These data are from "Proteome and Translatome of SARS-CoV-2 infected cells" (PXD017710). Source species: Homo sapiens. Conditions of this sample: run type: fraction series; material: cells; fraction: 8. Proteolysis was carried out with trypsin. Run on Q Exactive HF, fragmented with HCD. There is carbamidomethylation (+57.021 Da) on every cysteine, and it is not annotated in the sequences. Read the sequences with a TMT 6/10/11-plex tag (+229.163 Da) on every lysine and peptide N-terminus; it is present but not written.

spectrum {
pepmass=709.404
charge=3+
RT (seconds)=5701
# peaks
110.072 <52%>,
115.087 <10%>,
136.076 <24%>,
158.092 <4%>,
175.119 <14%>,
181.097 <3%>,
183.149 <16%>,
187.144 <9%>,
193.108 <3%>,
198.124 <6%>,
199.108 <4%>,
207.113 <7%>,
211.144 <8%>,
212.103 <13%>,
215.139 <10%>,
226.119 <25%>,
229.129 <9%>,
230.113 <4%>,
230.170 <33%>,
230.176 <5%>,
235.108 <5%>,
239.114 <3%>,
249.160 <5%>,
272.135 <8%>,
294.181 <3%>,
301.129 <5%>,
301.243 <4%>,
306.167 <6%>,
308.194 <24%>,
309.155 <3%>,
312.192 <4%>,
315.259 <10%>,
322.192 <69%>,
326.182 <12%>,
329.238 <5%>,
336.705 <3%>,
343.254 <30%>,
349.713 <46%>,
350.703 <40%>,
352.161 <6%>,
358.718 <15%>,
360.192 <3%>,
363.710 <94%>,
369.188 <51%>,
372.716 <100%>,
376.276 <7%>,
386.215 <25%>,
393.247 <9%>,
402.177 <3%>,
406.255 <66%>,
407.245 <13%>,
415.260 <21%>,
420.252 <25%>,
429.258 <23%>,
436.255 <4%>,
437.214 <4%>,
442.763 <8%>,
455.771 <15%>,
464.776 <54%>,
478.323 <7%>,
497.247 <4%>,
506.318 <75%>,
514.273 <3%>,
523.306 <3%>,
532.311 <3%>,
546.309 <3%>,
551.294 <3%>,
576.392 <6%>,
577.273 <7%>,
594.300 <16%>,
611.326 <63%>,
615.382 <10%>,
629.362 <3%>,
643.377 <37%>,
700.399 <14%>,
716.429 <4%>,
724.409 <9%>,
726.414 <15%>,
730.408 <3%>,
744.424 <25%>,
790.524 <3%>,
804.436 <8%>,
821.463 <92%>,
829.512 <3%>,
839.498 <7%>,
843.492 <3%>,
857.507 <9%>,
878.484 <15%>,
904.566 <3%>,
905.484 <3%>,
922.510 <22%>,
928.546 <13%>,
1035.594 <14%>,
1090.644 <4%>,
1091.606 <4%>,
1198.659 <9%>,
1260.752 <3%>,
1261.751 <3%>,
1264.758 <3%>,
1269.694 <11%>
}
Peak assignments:
ion	m/z
y_1	175.119
y_3	386.215
y_4	514.273
y_5	611.326
y_5++	306.167
y_6	724.409
y_7	821.463
y_8	922.510
y_9	1035.594
y_10	1198.659
y_11	1269.694
b_1	343.254
b_2	506.318
b_3	643.377
b_3++	322.192
b_4	744.424
b_4++	372.716
b_5	857.507
b_5++	429.258
b_6	928.546
b_6++	464.776
b_7	1091.606
b_7++	546.309
y_1-NH3	158.092
y_2-NH3	272.135
y_3-NH3	369.188
y_4-NH3	497.247
y_5-NH3	594.300
y_7-NH3	804.436
y_8-NH3	905.484
b_4-H2O	726.414
b_4-H2O++	363.710
b_5-H2O	839.498
b_5-H2O++	420.252
b_6-H2O++	455.771
a_1	315.259
a_2	478.323
a_3	615.382
a_4	716.429
a_5	829.512
int. TP-H2O	181.097
int. PL-CO	183.149
int. TI-CO	187.144
int. PQ-CO	198.124
int. TP	199.108
int. AY-CO	207.113
int. PL	211.144
int. PN	212.103
int. TI	215.139
int. PQ	226.119
int. AY	235.108
int. HT	239.114
int. LTP-H2O	294.181
int. YH	301.129
int. PLP	308.194
int. LTP	312.192
int. YHT	402.177
int. PLPQ	436.255
int. PQPN	437.214
immonium H	110.072
immonium Y	136.076
whole tag	230.170
Peptide call: IYHTIAYLTPLPQPNR [99%]
Modifications: only the fixed ones; Formula: C97[13C]4H157N24[15N]O25; Calculated monoisotopic mass: 2125.1887 Da; Cleavages seen: 14 of 15; Protein: Microsomal glutathione S-transferase 1 (MGST1, P10620); Order not fixed by the main ion series: P14-N15
Looks chimeric with: VWNTLSIK (2+, m/z 709.95): y_1 376.276, y_3 576.392, b_3 629.362, b_4 730.408, y_5 790.524, b_5 843.492, y_6 904.566, y_7 1090.644